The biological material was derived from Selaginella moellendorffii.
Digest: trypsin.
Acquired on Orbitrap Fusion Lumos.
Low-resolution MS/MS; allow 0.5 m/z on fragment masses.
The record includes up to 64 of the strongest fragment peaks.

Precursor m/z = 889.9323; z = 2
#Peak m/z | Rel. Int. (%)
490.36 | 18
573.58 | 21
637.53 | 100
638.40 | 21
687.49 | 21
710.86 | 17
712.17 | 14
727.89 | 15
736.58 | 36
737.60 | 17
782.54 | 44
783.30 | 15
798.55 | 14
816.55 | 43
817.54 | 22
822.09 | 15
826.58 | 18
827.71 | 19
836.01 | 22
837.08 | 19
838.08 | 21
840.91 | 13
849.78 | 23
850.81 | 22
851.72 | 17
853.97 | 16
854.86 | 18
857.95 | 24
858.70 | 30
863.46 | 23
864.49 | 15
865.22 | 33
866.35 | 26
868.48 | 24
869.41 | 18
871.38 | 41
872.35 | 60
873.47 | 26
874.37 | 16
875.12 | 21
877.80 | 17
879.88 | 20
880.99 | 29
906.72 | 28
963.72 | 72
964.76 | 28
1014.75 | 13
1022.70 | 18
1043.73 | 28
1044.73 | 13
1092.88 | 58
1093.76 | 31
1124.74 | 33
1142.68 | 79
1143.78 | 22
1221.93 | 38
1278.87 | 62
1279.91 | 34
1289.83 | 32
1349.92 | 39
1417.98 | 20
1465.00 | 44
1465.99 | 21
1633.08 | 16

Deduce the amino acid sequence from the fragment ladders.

Charge 2+ and m/z 889.9323 put the neutral mass of the precursor at 1777.850 Da.

From a start of water plus a proton (19.018), the y ions read from the C-terminal end:
y? 490.36: +471.34 = a stretch that the mass alone does not identify
y? 637.53: +147.17 = F
y? 736.58: +99.05 = V
y? 849.78: +113.20 = L/I
y? 906.72: +56.94 = G
y? 963.72: +57.00 = G
y? 1092.88: +129.16 = E
y? 1221.93: +129.05 = E
y? 1278.87: +56.94 = G
y? 1349.92: +71.05 = A
y? 1465.00: +115.08 = D
Last y -> MH+ (whole peptide): 313.86 = a gap that may be K/Q + W (this step gives no order)

b fragments, read from the N-terminus, starting with one proton (1.007):
b? 687.49: +686.48 = a stretch that the mass alone does not identify
b? 816.55: +129.06 = E
b? 1043.73: +227.18 = a gap that may be A + R, or K/Q + V, or L/I + N (this step gives no order)
b? 1142.68: +98.95 = V
b? 1289.83: +147.15 = F
b? 1417.98: +128.15 = K/Q
b? 1633.08: +215.10 = a gap that may be K/Q + S, or N + T (this step gives no order)
From the last b ion up to MH+ less water: 127.77 = K/Q

That gives [gap 313.86]DAGEEGGLVF(K/Q)[gap 215.10](K/Q); these steps do not settle the rest. L stands for leucine or isoleucine, which have the same mass.

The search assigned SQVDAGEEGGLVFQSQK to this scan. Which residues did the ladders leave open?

The gap of 313.86 is SQV, calculated 314.159.
The gap of 215.10 is SQ, calculated 215.091.
The peptide's calculated mass is 1777.848 Da.

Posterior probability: 99%
Marked peaks:
y4+	490.36
y5+	637.53
y6+	736.58
y7+	849.78
y8+	906.72
y9+	963.72
y10+	1092.88
y11+	1221.93
y12+	1278.87
y13+	1349.92
y14+	1465.00
y15++	782.54
b7+	687.49
b8+	816.55
b11+	1043.73
b12+	1142.68
b13+	1289.83
b14+	1417.98
b16+	1633.08
b8-H2O+	798.55
b12-H2O+	1124.74
prec-H2O++	880.99
y5+ iso1	638.40
y6+ iso1	737.60
b8+ iso1	817.54
y9+ iso1	964.76
b11+ iso1	1044.73
y10+ iso1	1093.76
b12+ iso1	1143.78
y12+ iso1	1279.91
y14+ iso1	1465.99